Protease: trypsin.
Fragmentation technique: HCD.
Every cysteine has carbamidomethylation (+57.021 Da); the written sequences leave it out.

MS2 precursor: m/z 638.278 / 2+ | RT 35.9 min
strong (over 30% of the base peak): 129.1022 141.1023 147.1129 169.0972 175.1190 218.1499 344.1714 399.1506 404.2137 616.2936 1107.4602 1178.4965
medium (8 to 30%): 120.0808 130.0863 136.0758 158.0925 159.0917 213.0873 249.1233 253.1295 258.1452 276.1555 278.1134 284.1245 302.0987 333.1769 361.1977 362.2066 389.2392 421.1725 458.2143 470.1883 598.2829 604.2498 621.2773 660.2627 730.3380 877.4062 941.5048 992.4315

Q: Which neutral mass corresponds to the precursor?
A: 1274.541 Da, which is the difference m/z − 1.00728 multiplied by 2.

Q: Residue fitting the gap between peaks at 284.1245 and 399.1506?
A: Observed difference: 115.0261. Matching residue: aspartate (D). Residue mass: 115.0269.

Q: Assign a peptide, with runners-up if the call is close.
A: PAN(deam)DFNPDADAK (confidence 0.99)

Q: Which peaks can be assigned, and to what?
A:
120.0808  Imm-F
129.1022  y1-H2O
130.0863  y1-NH3
141.1023  a2
147.1129  y1
169.0972  b2
213.0873  int. PD
218.1499  y2
284.1245  b3
302.0987  int. AN(deam)D
333.1769  y3
399.1506  b4
404.2137  y4
470.1883  int. PDADA
598.2829  y6-H2O
616.2936  y6
660.2627  b6
730.3380  y7
877.4062  y8
992.4315  y9
1107.4602  y10
1178.4965  y11

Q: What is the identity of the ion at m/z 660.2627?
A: mz=660.2627; ion=b6; description=the first 6 residues (PANDFN), charge 1+

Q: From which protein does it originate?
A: Annexin A6 (ANXA6, P08133), residues 359 to 370.